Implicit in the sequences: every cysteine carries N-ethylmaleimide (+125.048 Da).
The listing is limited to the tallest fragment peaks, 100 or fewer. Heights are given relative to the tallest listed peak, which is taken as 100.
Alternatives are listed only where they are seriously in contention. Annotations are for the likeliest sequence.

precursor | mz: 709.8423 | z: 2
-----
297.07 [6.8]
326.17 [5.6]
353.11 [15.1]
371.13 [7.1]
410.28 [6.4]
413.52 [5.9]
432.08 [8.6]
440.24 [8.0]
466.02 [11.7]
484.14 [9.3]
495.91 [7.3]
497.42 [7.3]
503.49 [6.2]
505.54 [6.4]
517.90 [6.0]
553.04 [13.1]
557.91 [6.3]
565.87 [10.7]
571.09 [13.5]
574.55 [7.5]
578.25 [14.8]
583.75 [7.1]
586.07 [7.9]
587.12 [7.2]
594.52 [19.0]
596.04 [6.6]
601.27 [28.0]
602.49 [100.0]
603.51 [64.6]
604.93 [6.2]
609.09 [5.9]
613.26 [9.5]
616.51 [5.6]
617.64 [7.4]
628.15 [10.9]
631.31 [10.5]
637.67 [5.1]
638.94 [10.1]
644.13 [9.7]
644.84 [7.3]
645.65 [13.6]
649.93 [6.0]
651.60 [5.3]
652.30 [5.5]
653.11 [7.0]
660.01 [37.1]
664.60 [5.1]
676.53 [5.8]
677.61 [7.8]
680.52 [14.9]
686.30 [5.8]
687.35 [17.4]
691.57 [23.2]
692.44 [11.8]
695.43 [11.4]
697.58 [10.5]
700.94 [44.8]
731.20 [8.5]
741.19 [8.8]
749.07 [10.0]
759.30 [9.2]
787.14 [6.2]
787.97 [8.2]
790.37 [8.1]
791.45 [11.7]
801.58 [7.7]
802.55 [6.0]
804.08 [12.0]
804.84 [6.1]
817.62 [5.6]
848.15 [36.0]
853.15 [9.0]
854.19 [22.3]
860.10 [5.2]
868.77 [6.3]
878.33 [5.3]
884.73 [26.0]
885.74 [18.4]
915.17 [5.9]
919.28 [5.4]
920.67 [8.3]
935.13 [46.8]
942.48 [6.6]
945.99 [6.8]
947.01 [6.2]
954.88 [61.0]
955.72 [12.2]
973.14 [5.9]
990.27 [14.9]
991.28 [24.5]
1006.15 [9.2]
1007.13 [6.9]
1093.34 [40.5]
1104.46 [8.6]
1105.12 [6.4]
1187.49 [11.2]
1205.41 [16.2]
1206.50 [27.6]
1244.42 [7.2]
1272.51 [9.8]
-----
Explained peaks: 935.13: y8, 700.94: p-H2O 2+, 1093.34: y10, 660.01: y5, 848.15: y7, 1206.50: y11, 571.09: b6, 553.04: b6-H2O, 466.02: b5-H2O, 1187.49: b11, 628.15: b7, 484.14: b5, 1006.15: y9, 759.30: b8, 741.19: b8-H2O, 432.08: y4, 1244.42: b12, 1007.13: y9 isotope, 326.17: b3
What it could be:
  VIISASGMCEAGR: very strong, 99%
Modified residues: only the fixed ones | Formula: C58H99N17O20S2 | Intensity explained: 27% | Cleavages seen: 10 of 12 | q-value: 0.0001 | Residues whose order the peaks leave open: V1-I2, E10-A11

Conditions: Enzyme used for proteolysis: trypsin. Fragmentation was carried out by CID, with Orbitrap Fusion Lumos as the instrument. Fragment masses are of low resolution, good to about 0.5 m/z.